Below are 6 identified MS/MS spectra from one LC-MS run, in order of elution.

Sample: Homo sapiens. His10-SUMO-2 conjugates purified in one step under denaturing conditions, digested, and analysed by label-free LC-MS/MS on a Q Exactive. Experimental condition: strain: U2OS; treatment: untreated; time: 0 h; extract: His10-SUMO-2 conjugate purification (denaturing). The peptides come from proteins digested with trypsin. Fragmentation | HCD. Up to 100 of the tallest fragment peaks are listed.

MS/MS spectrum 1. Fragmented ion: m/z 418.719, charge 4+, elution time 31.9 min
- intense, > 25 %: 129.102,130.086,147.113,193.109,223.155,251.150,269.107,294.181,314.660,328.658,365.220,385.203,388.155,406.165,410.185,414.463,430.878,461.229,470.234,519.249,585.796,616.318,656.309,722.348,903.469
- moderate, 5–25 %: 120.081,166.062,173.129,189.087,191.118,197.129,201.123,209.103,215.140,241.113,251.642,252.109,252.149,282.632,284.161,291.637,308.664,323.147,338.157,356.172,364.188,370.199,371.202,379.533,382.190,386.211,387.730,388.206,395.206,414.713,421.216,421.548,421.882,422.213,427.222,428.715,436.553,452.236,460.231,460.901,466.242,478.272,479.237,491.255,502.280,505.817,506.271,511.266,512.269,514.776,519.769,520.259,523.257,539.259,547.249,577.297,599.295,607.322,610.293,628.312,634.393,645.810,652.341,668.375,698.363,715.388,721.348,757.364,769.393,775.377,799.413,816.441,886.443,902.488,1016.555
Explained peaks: 120.081 immonium F, 129.102 y1-H2O, 130.086 y1-NH3, 147.113 y1, 173.129 internal-IS-CO, 189.087 internal-ST, 201.123 internal-IS, 209.103 internal-HA, 223.155 internal-HI-CO, 241.113 a2, 251.150 internal-HI, 251.642 y4^2, 252.109 internal-NH, 269.107 b2, 294.181 y2, 308.664 y5^2, 323.147 internal-NHA, 328.658 b5^2, 356.172 internal-HAF, 365.220 y3, 382.190 internal-MHI, 385.203 b6^2, 388.155 b3-H2O, 406.165 b3, 414.463 prec-NH3^4, 414.713 prec-NH3^4 iso1, 422.213 internal-VNHA, 428.715 b7^2, 436.553 b11^3, 452.236 y8^2, 460.231 b12^3, 470.234 b8-H2O^2, 479.237 b8^2, 491.255 a4, 502.280 y4, 512.269 y13^3, 519.249 b4, 519.769 b9-H2O^2, 585.796 b10^2, 599.295 y5-NH3, 616.318 y5, 628.312 a5, 645.810 b11-NH3^2, 656.309 b5, 698.363 y6-NH3, 715.388 y6, 769.393 b6, 799.413 y7-NH3, 816.441 y7, 886.443 y8-NH3, 903.469 y8, 1016.555 y9
Top candidate: HMHIHISTVNHAFK
Est. probability: 99%
Cleavages seen: 13 of 13; Protein match: PR domain zinc finger protein 2 (PRDM2, Q13029); Precursor neutral mass: 1670.847 Da; Order not fixed by the main ion series: none

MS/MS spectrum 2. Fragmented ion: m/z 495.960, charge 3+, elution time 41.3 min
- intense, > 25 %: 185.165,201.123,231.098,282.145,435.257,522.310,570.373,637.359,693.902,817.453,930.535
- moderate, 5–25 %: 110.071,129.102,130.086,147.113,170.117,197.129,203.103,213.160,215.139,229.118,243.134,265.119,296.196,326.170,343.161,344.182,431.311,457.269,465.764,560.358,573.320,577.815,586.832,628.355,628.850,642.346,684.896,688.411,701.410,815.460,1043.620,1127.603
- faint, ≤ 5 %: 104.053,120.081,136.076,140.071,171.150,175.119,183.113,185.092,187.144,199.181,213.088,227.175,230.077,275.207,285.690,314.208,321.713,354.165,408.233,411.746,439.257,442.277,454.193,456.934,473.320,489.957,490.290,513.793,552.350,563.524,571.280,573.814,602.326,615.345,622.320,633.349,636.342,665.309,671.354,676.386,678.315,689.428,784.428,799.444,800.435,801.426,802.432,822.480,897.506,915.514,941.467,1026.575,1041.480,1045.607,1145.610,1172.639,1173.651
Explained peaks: 129.102 y1-H2O, 130.086 y1-NH3, 147.113 y1, 185.165 a2, 187.144 internal-LT-CO, 197.129 internal-LT-H2O, 199.181 internal-LL-CO, 203.103 internal-TE-CO, 213.088 internal-TE-H2O, 213.160 b2, 215.139 internal-LT, 227.175 internal-LL, 231.098 internal-TE, 243.134 internal-EL, 275.207 y2, 296.196 b3-H2O, 314.208 b3, 326.170 internal-LTE-H2O, 344.182 internal-LTE, 431.311 y3, 457.269 internal-LTEL, 489.957 prec-H2O^3, 490.290 prec-H2O^3 iso1, 522.310 y8^2, 560.358 y4, 586.832 y9^2, 628.355 y10-H2O^2, 628.850 y10-NH3^2, 637.359 y10^2, 684.896 y11-H2O^2, 688.411 y5, 693.902 y11^2, 799.444 y6-H2O, 817.453 y6, 930.535 y7, 1043.620 y8
Top candidate: VLTELLEQERKK
Est. probability: 99%
Cleavages seen: 11 of 11; Protein match: Treacle protein (TCOF1, Q13428); Precursor neutral mass: 1484.858 Da; Order not fixed by the main ion series: none

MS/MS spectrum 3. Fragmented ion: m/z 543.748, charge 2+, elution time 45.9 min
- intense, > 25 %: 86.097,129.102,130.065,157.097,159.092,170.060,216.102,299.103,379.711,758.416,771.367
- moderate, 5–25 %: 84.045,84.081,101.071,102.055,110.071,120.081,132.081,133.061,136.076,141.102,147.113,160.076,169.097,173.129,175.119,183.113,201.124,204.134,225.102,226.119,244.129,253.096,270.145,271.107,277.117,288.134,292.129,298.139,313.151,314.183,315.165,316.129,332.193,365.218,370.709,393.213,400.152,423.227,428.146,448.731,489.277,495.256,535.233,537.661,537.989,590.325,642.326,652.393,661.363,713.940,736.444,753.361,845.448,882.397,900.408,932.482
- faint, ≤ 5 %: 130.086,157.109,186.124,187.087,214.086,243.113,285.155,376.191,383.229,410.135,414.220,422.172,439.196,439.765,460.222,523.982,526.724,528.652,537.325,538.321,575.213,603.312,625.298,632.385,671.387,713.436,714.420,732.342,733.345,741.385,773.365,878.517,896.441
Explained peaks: 84.045 immonium E-H2O, 84.081 immonium K-NH3, 101.071 immonium Q, 102.055 immonium E, 120.081 immonium F, 129.102 y1-H2O, 130.086 y1-NH3, 136.076 immonium Y, 147.113 y1, 159.092 immonium W, 186.124 y2-H2O, 204.134 y2, 288.134 a2, 313.151 y5-NH3^2, 314.183 y3-H2O, 315.165 y3-NH3, 316.129 b2, 332.193 y3, 439.196 internal-FYQ, 495.256 y4, 535.233 prec-NH3^2, 625.298 y5-NH3, 642.326 y5, 753.361 y6-H2O, 771.367 y6, 882.397 y7-H2O, 900.408 y7
Top candidate: WEEFYQGK
Est. probability: 99%
Cleavages seen: 7 of 7; Protein match: Bromodomain adjacent to zinc finger domain protein 2A (BAZ2A, Q9UIF9); Precursor neutral mass: 1085.481 Da; Order not fixed by the main ion series: none

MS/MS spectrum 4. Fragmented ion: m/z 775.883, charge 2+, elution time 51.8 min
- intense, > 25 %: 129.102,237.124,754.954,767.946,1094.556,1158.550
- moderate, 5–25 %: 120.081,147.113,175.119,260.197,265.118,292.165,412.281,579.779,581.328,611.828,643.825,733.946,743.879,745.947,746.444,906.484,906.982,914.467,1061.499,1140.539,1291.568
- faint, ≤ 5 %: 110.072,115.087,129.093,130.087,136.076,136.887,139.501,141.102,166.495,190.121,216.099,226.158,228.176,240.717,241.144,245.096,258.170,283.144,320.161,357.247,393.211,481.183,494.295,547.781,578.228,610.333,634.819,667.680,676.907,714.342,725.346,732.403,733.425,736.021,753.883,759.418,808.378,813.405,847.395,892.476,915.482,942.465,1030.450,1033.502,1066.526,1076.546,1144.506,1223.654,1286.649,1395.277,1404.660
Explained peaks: 120.081 immonium F, 129.102 y1-H2O, 130.087 y1-NH3, 136.076 immonium Y, 147.113 y1, 237.124 a2, 260.197 y2, 265.118 b2, 393.211 b3, 494.295 y4, 547.781 y10-CH4SO^2, 578.228 internal-PM[+15.9949]GFE, 579.779 y10^2, 581.328 y5, 611.828 y11-CH4SO^2, 634.819 y11-H2O^2, 643.825 y11^2, 725.346 y12^2, 743.879 prec-CH4SO^2, 914.467 y8, 1061.499 y9, 1094.556 y10-CH4SO, 1140.539 y10-H2O, 1144.506 b10, 1158.550 y10, 1286.649 y11, 1291.568 b11, 1404.660 b12
Top candidate: TYKPM[+15.9949]GFESSFLK
Est. probability: 99%
Cleavages seen: 10 of 12; Protein match: Zinc finger protein Rlf (RLF, Q13129); Precursor neutral mass: 1549.751 Da; Order not fixed by the main ion series: G6-E8

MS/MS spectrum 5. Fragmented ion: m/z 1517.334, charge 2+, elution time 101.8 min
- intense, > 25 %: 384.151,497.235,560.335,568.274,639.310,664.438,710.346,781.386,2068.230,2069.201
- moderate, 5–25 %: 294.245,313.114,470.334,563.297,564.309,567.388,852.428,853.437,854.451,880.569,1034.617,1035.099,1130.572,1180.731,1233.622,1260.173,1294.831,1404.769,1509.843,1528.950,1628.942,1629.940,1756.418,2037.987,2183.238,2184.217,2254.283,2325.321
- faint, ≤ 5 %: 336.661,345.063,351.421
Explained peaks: 313.114 b3, 384.151 b4, 470.334 y4, 497.235 b5, 567.388 y5, 568.274 b6, 639.310 b7, 664.438 y6, 710.346 b8, 781.386 b9, 852.428 b10, 1034.617 y19^2, 1180.731 y11, 2068.230 y19
Top candidate: [-17.0265]-QSNALAAAAANPQTLTSFITSLSKPPPLIK
Est. probability: 90%
Cleavages seen: 13 of 29; Protein match: Probable JmjC domain-containing histone demethylation protein 2C (JMJD1C, Q15652); Precursor neutral mass: 3032.653 Da; Order not fixed by the main ion series: Q1-N3, P12-I19, T20-K24, P27-K30

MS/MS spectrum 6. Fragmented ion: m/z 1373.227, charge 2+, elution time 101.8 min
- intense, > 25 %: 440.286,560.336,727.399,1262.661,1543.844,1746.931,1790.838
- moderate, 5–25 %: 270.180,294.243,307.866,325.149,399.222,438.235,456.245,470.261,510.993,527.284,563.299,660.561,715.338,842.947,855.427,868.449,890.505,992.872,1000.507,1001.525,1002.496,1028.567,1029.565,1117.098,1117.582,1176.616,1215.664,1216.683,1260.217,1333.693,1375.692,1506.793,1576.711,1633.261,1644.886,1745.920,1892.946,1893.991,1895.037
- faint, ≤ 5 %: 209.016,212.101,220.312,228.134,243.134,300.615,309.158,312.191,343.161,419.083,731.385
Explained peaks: 243.134 internal-LE, 270.180 b2, 312.191 internal-TPL, 399.222 b3, 440.286 y4, 470.261 b4, 527.284 b5, 727.399 y7, 1000.507 b9, 1028.567 y10, 1029.565 y10 iso1, 1262.661 y12, 1333.693 y13, 1543.844 y15, 1644.886 y16, 1745.920 y17, 1746.931 y17 iso1
Top candidate: [+43.0058]-LLEAGPTQFTTPLASFTTVASEPPVK
Est. probability: 90%
Cleavages seen: 12 of 25; Protein match: Bromodomain-containing protein 8 (BRD8, Q9H0E9); Precursor neutral mass: 2744.439 Da; Order not fixed by the main ion series: L1-L2, P6-F9, P12-L13, S15-F16, T17-V19, A20-E22, P23-K26